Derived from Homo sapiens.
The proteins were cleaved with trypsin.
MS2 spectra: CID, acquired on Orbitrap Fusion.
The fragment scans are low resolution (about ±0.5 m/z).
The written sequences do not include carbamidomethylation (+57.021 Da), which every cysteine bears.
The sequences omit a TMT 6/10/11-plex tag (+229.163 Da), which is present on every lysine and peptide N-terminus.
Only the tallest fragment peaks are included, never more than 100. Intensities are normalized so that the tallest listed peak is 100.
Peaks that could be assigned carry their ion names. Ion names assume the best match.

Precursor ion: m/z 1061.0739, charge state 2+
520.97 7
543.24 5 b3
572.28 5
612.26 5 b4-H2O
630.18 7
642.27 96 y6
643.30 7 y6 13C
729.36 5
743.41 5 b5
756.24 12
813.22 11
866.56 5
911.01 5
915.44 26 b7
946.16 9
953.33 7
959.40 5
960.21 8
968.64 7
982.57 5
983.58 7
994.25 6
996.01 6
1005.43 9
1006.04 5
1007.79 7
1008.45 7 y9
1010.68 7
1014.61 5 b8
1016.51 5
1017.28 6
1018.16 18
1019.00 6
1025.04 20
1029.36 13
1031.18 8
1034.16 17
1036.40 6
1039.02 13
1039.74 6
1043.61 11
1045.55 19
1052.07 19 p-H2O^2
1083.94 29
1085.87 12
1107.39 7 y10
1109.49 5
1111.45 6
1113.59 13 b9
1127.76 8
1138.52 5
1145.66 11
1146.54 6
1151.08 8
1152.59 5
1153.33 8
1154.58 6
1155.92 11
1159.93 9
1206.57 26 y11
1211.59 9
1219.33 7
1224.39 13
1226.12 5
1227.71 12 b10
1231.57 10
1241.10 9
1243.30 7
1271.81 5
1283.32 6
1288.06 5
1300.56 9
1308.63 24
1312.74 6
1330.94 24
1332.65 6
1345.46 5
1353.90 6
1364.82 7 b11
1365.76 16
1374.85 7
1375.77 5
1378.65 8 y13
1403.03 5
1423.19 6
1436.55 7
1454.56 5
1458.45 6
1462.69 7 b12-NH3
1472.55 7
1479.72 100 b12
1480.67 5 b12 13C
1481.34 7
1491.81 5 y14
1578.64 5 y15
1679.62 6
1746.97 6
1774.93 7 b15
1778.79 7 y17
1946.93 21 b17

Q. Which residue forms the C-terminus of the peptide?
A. Arginine, written R.

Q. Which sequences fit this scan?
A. LVTSIGDVVNHDPVVGDR - 0.99

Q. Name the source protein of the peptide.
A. Glycogen phosphorylase, brain form (PYGB, P11216), residues 623 to 640.